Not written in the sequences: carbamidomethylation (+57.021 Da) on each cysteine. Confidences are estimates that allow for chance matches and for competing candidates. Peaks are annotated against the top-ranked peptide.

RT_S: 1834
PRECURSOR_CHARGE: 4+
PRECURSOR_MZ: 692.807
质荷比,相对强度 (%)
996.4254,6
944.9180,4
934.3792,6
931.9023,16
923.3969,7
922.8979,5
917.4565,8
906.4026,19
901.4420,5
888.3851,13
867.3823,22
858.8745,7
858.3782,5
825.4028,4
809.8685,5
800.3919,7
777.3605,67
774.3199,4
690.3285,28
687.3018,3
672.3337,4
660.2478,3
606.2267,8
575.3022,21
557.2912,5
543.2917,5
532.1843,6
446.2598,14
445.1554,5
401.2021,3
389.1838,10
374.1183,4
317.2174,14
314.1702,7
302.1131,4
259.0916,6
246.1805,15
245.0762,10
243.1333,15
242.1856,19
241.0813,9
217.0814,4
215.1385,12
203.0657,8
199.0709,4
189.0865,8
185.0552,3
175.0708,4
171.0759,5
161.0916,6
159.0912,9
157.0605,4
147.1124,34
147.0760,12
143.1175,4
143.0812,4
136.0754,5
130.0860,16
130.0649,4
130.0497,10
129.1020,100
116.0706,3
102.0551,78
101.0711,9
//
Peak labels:
ion	m/z
y1-H2O	129.1020
imm. E	102.0551
y7	777.3605
y1	147.1124
y6	690.3285
b15++	867.3823
y5	575.3022
b2	242.1856
y8	906.4026
y1-NH3	130.0860
b16++	931.9023
y2	246.1805
y3	317.2174
y4	446.2598
y8-H2O	888.3851
int. DE	245.0762
y7++	389.1838
int. EE-H2O	241.0813
imm. W	159.0912
imm. Q	101.0711
int. TS	189.0865
int. SD	203.0657
b15-NH3++	858.8745
b16-NH3++	923.3969
b6	800.3919
b17++	996.4254
int. EE	259.0916
y17++	934.3792
int. TS-CO	161.0916
int. TS-H2O	171.0759
b4	543.2917
int. DEEA	445.1554
b14++	809.8685
b15-H2O++	858.3782
y5-H2O	557.2912
b16-H2O++	922.8979
b7	901.4420
int. ES-H2O	199.0709
int. SD-CO	175.0708
int. WD	302.1131
b5	672.3337
int. ES	217.0814
int. DEE	374.1183
y14-H2O++	774.3199
int. SD-H2O	185.0552
Candidate peptides:
- IKWDEQTSNTKGDDDEESDEEAVK, confident
PTMs: none
Bond coverage: 15 of 23
From protein: U4/U6 small nuclear ribonucleoprotein Prp3 (PRPF3, O43395)
Position in protein: 602-625
Organism: Homo sapiens
Order not fixed by the main ion series: I1-K2, W3-D4, S8-D14

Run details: The specimen is from Homo sapiens. Experimental condition: method: strong cation exchange fractionation; extract: strong cation exchange peptide fraction; fraction: SCX fraction 4. Protein digestion was performed with trypsin. Frag. method: HCD.